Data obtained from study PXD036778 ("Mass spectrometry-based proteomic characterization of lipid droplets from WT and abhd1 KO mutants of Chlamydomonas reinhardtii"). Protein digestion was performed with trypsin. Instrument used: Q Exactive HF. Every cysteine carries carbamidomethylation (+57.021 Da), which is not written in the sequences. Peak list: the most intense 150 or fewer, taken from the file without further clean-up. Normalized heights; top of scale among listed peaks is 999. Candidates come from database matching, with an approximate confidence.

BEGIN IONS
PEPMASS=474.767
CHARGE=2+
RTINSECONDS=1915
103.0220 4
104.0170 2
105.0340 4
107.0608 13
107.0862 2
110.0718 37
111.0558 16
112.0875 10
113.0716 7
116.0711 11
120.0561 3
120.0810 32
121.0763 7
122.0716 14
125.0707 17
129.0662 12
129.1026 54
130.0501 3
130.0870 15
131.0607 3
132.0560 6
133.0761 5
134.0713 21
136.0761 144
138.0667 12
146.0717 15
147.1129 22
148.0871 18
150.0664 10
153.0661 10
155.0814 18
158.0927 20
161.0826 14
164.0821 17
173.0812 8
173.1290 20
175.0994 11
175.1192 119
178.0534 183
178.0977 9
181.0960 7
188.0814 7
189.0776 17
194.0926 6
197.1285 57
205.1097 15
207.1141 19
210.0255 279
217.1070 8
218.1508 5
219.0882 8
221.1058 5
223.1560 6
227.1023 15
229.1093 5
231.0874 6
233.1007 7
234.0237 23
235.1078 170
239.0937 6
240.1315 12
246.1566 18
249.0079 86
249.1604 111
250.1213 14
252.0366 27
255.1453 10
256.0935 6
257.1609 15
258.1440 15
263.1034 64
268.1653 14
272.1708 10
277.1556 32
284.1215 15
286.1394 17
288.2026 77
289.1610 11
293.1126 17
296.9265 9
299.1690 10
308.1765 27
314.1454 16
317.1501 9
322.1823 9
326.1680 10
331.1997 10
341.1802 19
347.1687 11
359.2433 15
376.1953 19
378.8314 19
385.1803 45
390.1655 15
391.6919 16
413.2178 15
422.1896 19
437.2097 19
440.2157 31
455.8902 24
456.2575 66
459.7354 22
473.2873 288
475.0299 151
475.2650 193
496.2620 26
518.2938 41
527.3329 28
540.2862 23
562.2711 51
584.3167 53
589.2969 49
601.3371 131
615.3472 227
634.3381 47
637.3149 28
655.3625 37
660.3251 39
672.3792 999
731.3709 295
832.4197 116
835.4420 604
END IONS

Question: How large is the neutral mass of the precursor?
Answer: The expression (m/z − 1.00728) × 2 evaluates to 947.519 Da.

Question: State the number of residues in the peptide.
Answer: Length: 8 residues.

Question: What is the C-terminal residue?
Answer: Arginine [R].

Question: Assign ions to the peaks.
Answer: 175.12 [y1 +R]; 288.20 [y2 +I]; 359.24 [y3 +A]; 601.34 [y5 +QN]; 672.38 [y6 +A]; 835.44 [y7 +Y]; 277.16 [b2 +IY]; 158.09 [y1-NH3]; 456.26 [y4-NH3]; 584.32 [y5-NH3]; 249.16 [a2]; 207.11 [int(YA-CO)]; 235.11 [int(YA)]; 299.17 [int(NAI)]; 314.15 [int(AQN)]; 385.18 [int(AQNA)]; 112.09 [imm(R-NH3)]; 136.08 [imm(Y)]

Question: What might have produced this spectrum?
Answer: IYAQNAIR (very high, 99%)

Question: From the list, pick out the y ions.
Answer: y1, y2, y3, y5, y6 and y7.

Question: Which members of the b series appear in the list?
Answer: b2.

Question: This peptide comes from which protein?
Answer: Uncharacterized protein (CHLRE_03g188500v5, A8IRR6), residues 52 to 59.

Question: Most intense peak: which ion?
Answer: Ion y6 is the peak at m/z 672.3792: the last 6 residues (AQNAIR), charge 1+.